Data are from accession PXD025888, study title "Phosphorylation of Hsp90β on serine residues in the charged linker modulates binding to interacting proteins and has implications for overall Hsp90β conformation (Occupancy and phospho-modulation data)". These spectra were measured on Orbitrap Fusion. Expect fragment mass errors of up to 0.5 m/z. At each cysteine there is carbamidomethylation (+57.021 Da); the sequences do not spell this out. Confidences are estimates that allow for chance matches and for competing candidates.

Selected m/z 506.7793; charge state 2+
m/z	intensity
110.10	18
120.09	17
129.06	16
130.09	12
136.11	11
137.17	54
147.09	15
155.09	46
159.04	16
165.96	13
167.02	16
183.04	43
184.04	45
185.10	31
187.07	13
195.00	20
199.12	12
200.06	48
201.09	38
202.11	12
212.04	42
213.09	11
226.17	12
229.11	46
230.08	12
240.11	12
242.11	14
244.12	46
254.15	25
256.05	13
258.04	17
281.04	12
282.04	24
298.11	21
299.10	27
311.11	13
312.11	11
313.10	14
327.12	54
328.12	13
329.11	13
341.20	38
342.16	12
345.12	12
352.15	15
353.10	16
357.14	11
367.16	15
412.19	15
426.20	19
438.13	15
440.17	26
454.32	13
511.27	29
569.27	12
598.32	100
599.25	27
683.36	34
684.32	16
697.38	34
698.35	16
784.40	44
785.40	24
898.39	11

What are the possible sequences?
NNSVSGLSVK(+8.01), very strong, 99%

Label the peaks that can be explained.
155.09: y1
254.15: y2
341.20: y3
454.32: y4
511.27: y5
598.32: y6
697.38: y7
784.40: y8
898.39: y9
229.11: b2
137.17: y1-H2O
212.04: b2-NH3
298.11: b3-H2O
299.10: b3-NH3
599.25: y6 13C
698.35: y7 13C
785.40: y8 13C

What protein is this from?
Probable ATP-dependent RNA helicase DDX20 (DDX20, Q9UHI6), residues 498 to 507.